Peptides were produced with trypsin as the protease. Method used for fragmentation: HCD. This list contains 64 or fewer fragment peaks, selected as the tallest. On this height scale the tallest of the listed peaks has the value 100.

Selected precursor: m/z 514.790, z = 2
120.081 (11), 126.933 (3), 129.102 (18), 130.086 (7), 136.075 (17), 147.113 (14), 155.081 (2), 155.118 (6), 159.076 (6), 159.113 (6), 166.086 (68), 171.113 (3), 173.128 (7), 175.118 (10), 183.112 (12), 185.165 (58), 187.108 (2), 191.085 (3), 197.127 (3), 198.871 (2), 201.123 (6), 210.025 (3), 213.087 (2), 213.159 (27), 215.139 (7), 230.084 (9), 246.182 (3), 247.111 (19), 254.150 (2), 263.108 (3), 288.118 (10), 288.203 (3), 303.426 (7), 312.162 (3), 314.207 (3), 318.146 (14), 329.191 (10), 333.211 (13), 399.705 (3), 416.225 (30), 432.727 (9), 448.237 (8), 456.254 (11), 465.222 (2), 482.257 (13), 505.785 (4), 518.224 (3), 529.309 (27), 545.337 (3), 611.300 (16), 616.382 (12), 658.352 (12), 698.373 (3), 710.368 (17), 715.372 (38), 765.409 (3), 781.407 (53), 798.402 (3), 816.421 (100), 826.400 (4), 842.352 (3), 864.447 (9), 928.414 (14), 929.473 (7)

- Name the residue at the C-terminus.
  R = arginine.

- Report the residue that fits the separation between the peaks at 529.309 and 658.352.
  Taking the difference yields 129.043, in agreement with glutamate (E), residue mass 129.043.

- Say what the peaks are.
  175.12 is y1 +R; 329.19 is y3 +PG; 416.23 is y4 +S; 529.31 is y5 +I; 658.35 is y6 +E; 715.37 is y7 +G; 816.42 is y8 +T; 213.16 is b2 +VL; 314.21 is b3 +T; 399.71 is y8-H2O²⁺; 456.25 is y9-H2O²⁺; 482.26 is b5-H2O; 185.17 is a2; 505.79 is precursor-H2O²⁺; 155.08 is internal PG; 159.08 is internal TG; 173.13 is internal IS-CO; 183.11 is internal IS-H2O; 197.13 is internal LT-H2O; 201.12 is internal IS; 215.14 is internal LT; 288.12 is internal TGE

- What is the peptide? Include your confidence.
  VLTGEISPGR (0.99)
Likely interfering peptide: VM[Oxidation]AVYDSVK (2+, m/z 514.26): 147.11 is y1; 246.18 is y2; 247.11 is b2; 318.15 is b3; 333.21 is y3; 448.24 is y4; 611.30 is y5; 710.37 is y6; 781.41 is y7